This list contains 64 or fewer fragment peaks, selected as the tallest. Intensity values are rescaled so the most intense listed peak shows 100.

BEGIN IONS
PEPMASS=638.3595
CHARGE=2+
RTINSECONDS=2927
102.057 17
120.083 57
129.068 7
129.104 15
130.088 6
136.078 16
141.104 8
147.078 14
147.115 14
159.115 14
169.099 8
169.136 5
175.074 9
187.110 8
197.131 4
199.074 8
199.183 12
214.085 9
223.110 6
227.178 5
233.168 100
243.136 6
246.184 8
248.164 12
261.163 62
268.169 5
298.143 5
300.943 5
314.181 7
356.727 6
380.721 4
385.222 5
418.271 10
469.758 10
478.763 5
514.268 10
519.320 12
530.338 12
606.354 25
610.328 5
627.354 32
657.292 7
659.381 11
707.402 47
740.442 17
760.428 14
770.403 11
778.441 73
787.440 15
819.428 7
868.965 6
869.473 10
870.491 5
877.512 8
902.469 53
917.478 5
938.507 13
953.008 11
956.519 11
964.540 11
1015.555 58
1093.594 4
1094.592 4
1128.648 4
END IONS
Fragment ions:
147.115: y1+
246.184: y2+
530.338: y5+
659.381: y6+
787.440: y7+
902.469: y8+
1015.555: y9+
1128.648: y10+
261.163: b2+
129.104: y1-H2O+
130.088: y1-NH3+
385.222: y7-H2O++
233.168: a2+
199.183: LI-CO internal
227.178: LI internal
102.057: E immonium
120.083: F immonium
Ranking:
1) FLIDQEGNIVK (0.99)
Molecular formula: C58H94N14O18; Error: +13.6 ppm; Matched intensity: 46%; Cleavages seen: 8 of 10; Protein match: Glutathione peroxidase (RAK27_12795, A0AAW9JW64); Location: 127-137; Protein's organism: Carnobacterium maltaromaticum; Precursor neutral mass: 1274.704 Da

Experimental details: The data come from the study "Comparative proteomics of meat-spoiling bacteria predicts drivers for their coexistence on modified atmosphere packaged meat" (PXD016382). The enzyme used for digestion was trypsin. Instrument = Q Exactive HF-X; fragmentation = HCD.